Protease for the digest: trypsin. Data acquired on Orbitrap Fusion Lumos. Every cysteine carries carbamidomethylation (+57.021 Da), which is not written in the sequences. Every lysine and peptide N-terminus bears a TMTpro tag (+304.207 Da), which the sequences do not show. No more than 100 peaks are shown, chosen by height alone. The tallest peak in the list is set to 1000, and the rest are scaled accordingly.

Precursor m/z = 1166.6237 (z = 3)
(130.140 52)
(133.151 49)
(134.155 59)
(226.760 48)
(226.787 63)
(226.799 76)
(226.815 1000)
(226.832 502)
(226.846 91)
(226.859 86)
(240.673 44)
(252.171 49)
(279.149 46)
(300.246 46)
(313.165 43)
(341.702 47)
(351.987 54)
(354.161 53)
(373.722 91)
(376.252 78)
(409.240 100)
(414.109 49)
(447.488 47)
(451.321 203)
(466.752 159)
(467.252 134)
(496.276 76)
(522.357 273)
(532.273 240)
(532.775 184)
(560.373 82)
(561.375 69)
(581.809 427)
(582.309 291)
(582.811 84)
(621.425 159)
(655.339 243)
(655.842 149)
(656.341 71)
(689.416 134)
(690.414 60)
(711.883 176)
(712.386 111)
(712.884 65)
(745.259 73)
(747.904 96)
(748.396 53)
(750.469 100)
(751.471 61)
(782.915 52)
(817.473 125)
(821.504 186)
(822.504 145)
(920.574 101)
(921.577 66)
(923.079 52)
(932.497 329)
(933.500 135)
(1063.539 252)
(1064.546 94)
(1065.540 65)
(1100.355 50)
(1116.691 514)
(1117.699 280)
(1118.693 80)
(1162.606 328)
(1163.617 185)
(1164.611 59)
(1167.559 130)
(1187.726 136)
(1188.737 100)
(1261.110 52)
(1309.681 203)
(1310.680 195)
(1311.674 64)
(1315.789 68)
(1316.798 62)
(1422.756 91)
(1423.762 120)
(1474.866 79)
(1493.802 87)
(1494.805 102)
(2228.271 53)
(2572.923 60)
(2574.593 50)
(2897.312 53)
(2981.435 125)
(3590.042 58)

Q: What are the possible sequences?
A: AALEGADMVFIAAGMGGGTGTGAAPVVAEVAK
Reliability: almost certain, 99%
Lower-ranked matches: n/a

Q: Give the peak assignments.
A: 130.14: reporter ion, 133.15: reporter ion, 134.16: reporter ion, 376.25: b1, 451.32: y1, 496.28: int PVVAE, 522.36: y2, 560.37: b3, 621.43: y3, 689.42: b4, 690.41: b4 M+1, 750.47: y4, 751.47: y4 M+1, 817.47: b6, 821.50: y5, 822.50: y5 M+1, 920.57: y6, 921.58: y6 M+1, 932.50: b7, 933.50: b7 M+1, 1063.54: b8, 1064.55: b8 M+1, 1065.54: b8 M+2, 1116.69: y8, 1117.70: y8 M+1, 1118.69: y8 M+2, 1162.61: b9, 1163.62: b9 M+1, 1164.61: b9 M+2, 1187.73: y9, 1188.74: y9 M+1, 1309.68: b10, 1310.68: b10 M+1, 1311.67: b10 M+2, 1315.79: y11, 1316.80: y11 M+1, 1422.76: b11, 1423.76: b11 M+1, 1493.80: b12, 1494.81: b12 M+1

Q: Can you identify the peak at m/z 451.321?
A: The signal at m/z 451.321 is annotated y1: the last residue (K), charge 1+.

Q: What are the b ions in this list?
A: b1, b3, b4, b6, b7, b8, b9, b10, b11 and b12.